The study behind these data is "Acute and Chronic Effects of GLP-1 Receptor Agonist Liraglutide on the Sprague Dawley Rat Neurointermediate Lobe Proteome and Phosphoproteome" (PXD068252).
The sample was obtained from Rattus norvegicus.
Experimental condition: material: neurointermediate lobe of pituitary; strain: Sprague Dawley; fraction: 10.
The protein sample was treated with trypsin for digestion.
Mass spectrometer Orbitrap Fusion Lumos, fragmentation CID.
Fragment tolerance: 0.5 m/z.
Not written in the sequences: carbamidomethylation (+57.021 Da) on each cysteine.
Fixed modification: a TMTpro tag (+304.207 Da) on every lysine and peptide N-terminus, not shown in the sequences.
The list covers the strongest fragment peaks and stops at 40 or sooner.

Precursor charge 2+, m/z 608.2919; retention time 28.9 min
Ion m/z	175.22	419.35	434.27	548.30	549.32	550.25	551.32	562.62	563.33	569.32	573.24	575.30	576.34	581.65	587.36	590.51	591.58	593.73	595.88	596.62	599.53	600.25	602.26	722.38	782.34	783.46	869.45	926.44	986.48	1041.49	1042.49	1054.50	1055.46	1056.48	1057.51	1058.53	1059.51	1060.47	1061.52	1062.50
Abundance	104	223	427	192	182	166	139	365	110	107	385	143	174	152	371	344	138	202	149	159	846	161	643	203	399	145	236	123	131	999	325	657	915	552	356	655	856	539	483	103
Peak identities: 175.22 is y1, 782.34 is y6, 434.27 is b1, 722.38 is b3, 869.45 is b4, 926.44 is b5, 1041.49 is b6, 599.53 is precursor-H2O++, 783.46 is y6 isotope, 1042.49 is b6 isotope
Best match: EQCFGDR
Confidence in the match: 0.99
Modified residues: only the fixed ones; Molecular formula: C44[13C]7H79N13[15N]2O17S; Mass error: +1.5 ppm; Backbone bonds with an ion: 5 of 6; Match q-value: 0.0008; Neutral mass: 1214.569 Da